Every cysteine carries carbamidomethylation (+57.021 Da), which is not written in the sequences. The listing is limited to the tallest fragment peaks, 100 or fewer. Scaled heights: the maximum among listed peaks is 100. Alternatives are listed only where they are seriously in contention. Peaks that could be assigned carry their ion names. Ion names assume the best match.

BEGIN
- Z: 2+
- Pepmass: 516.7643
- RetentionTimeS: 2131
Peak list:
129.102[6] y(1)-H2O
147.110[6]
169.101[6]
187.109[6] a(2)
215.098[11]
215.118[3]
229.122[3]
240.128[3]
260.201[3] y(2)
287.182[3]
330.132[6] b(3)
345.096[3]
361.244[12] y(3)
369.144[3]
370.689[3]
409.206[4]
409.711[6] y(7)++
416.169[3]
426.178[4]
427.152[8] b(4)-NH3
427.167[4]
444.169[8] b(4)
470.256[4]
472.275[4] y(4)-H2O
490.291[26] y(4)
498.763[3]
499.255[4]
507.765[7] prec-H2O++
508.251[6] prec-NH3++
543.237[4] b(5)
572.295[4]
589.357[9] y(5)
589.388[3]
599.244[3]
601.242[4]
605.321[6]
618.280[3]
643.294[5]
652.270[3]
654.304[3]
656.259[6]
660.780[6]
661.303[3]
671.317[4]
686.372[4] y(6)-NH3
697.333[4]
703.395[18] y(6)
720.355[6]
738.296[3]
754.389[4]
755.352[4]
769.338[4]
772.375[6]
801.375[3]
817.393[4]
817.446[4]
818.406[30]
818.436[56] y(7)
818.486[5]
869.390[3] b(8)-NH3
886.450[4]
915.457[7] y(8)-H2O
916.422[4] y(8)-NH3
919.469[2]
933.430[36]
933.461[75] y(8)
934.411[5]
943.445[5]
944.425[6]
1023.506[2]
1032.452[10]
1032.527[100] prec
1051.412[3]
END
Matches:
- VDDNVETIK	0.99
Chemical formula: C43H73N11O18
Theoretical neutral mass: 1031.5135 Da
Error: +0.5 ppm
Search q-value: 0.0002
Source protein: adenylate kinase (D915_007566, A0A4E0RVU9)
Order taken from the database: I8-K9

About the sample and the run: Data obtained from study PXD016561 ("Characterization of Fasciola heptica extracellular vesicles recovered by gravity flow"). Source species: Fasciola hepatica. Experimental condition: material: extracellular vesicles from excretory-secretory products; time: adult stage, 5 h culture; extract: gravity flow dialysis isolation. Protein cleavage by trypsin.